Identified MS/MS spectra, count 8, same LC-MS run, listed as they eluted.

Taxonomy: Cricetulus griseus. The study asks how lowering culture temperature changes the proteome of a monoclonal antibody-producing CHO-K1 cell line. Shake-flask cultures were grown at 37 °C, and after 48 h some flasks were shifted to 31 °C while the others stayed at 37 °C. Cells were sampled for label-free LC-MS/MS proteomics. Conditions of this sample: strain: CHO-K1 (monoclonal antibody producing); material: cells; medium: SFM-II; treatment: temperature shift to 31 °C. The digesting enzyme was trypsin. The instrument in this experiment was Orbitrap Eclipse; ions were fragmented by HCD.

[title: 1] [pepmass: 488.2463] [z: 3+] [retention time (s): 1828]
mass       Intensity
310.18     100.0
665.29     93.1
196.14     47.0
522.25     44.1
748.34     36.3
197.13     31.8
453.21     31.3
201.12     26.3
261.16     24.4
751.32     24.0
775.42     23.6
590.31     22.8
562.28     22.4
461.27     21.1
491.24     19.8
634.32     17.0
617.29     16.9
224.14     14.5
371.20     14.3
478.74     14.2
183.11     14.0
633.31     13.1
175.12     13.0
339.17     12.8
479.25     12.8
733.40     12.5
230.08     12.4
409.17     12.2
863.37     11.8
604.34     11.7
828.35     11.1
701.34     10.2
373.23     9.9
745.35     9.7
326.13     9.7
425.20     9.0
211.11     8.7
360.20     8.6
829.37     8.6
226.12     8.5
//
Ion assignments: y2 261.16, y5 590.31, y4 461.27, b5 617.29, y6-NH3 701.34, b3 373.23, b6 745.35
Plausible peptides:
- KIMEDQQESLNK, 90%
Order not fixed by the main ion series: K1-M3, E4-D5, S9-L10, N11-K12

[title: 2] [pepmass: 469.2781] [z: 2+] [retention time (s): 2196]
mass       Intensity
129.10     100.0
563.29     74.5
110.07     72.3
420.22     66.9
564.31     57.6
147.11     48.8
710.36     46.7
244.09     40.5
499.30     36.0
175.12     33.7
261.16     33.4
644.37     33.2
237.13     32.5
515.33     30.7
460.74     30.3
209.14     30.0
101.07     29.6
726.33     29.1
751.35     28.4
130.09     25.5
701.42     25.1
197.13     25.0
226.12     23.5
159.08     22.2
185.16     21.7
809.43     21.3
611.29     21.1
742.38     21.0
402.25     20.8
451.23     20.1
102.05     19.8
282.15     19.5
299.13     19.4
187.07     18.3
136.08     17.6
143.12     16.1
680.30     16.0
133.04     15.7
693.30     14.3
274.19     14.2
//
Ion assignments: y1-H2O 129.10, immonium H 110.07, b5 564.31, y1 147.11, y2 261.16, b2 237.13, a2 209.14, y1-NH3 130.09, y6 701.42, b4 2+ 226.12, b4 451.23
Plausible peptides:
- HVDVLINK, 90%
Order not fixed by the main ion series: H1-V2, D3-V4
Probable co-eluting peptide: KPHAESLELQVR [z=3] - y1 175.12, y2 274.19, y3 402.25, y4 515.33, b5 563.29, y5 644.37

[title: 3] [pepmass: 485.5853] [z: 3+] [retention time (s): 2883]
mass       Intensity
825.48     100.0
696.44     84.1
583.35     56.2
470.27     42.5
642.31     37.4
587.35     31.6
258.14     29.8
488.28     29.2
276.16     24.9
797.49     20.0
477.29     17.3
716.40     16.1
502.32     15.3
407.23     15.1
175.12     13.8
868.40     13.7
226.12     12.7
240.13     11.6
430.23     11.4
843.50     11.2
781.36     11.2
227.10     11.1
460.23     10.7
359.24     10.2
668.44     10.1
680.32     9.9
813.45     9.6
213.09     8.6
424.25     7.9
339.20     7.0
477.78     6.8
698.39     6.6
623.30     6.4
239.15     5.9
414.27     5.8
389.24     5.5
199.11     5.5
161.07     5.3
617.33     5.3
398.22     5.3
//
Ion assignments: y4-H2O 470.27, b6 642.31, y5 587.35, y4 488.28, y7 2+ 407.23, y1 175.12, b8 868.40, b4 430.23, y3 359.24, y7 813.45, y6-H2O 698.39, y7-H2O 2+ 398.22
Plausible peptides:
- KTEAPDPEVEALR, 99%
Order not fixed by the main ion series: K1-A4, P5-D6, P7-E8, A11-L12

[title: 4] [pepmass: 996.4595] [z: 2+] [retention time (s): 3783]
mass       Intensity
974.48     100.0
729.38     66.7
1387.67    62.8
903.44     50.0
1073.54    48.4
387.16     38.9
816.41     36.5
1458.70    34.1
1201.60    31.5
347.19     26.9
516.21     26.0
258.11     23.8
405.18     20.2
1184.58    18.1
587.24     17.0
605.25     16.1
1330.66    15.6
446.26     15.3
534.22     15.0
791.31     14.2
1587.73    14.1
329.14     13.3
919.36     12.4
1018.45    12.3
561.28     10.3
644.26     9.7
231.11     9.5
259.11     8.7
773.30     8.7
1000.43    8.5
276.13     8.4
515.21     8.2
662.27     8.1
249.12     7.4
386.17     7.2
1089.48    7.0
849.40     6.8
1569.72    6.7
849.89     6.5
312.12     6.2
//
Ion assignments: y10 974.48, y7 729.38, y14 1387.67, y9 903.44, y11 1073.54, b3-H2O 387.16, y8 816.41, y15 1458.70, y12 1201.60, y3 347.19, b4-H2O 516.21, QE internal 258.11, b3 405.18, y12-NH3 1184.58, b5-H2O 587.24, b5 605.25, y13 1330.66, y4 446.26, b4 534.22, b7 791.31, y16 1587.73, QEA internal 329.14, b8 919.36, b9 1018.45, y5 561.28, b6-H2O 644.26, b2-H2O 259.11, b7-H2O 773.30, b9-H2O 1000.43, FQ internal 276.13, b6 662.27, a2 249.12, QEAG internal 386.17, b10 1089.48, y17-H2O 2+ 849.40, y16-H2O 1569.72, y17-NH3 2+ 849.89
Plausible peptides:
- EFQEAGEQVASSPADVAEK, 99%
Order not fixed by the main ion series: E1-Q3, P13-A14, A17-K19

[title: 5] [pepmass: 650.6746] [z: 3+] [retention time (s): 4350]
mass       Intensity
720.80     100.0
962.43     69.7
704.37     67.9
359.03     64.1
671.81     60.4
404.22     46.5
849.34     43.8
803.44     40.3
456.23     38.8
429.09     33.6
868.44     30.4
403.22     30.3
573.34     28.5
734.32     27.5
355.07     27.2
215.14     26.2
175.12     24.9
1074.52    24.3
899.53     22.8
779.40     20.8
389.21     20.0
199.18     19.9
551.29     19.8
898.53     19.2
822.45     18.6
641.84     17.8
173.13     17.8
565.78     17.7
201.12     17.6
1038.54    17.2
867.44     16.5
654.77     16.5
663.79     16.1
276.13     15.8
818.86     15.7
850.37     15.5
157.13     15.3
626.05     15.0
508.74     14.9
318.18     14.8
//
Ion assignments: y7 704.37, y8 803.44, y6 573.34, a2 215.14, y4 389.21, b10-NH3 2+ 565.78, b9-H2O 2+ 508.74, y3 318.18
Plausible peptides:
- ELKEHGPENIVMAIAGNK, 90%
Order not fixed by the main ion series: E1-I10, A13-I14, G16-K18

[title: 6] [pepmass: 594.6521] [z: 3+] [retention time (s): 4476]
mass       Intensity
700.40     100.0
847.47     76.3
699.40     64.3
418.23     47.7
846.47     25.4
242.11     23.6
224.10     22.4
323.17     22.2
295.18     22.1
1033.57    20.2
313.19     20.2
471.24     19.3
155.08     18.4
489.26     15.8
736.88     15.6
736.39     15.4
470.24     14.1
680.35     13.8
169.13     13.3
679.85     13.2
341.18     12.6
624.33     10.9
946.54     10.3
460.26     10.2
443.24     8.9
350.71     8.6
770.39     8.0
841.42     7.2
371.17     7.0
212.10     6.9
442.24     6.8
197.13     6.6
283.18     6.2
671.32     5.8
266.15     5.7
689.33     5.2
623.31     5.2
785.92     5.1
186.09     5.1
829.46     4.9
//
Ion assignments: y13 2+ 736.39, y12 2+ M+1 680.35, y12 2+ 679.85, b3 212.10, y6-H2O 671.32, y6 689.33, y11 2+ 623.31, y14 2+ 785.92
Plausible peptides:
- GGPVILADEIKNPAMEK, 90%
Order not fixed by the main ion series: G1-P3, A7-K11, N12-K17

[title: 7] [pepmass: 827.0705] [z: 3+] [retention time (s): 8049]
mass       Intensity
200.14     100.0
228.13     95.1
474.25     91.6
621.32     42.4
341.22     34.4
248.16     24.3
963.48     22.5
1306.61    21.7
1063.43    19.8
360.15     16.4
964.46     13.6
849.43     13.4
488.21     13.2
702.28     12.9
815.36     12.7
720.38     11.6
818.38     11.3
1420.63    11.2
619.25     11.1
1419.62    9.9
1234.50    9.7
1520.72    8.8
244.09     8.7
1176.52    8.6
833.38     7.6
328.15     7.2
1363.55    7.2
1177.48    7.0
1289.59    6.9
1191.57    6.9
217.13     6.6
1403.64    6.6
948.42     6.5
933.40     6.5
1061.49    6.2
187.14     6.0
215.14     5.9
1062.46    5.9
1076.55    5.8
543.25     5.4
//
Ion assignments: a2 200.14, b2 228.13, y4 474.25, y5 621.32, b3 341.22, y2 248.16, y8 963.48, y11 1306.61, PFD internal 360.15, y7 849.43, PFDQ internal 488.21, y6 720.38, PFDQM internal 619.25, DQ internal 244.09, PET internal 328.15, y11-NH3 1289.59, y10 1191.57, b12 1403.64, y18-NH3 2+ 1061.49, TI-CO internal 187.14, TI internal 215.14, y9 1076.55
Plausible peptides:
- NIIPFDQMTIDDLNEVFPETK, 99%
Order not fixed by the main ion series: N1-I2, P4-I10, P18-E19, T20-K21

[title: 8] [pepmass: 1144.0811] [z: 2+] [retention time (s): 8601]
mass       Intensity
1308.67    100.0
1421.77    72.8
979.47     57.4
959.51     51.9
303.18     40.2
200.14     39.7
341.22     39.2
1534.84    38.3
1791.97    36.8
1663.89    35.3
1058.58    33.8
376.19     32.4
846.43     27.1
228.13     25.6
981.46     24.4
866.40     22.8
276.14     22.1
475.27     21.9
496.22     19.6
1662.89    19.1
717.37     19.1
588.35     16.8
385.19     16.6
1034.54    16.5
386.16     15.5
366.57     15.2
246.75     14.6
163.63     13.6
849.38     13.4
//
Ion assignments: y12 1308.67, y13 1421.77, b8 979.47, y9 959.51, y14 1534.84, y16 1791.97, y15 M+1 1663.89, y10 1058.58, y4 376.19, y8 846.43, b7 866.40, y5 475.27, b4 496.22, y15 1662.89, y6 588.35, b7-NH3 849.38
Plausible peptides:
- YGFQEQLLYSVLEELVGSGR, 99%
Order not fixed by the main ion series: Y1-Q4, Y9-S10, G17-R20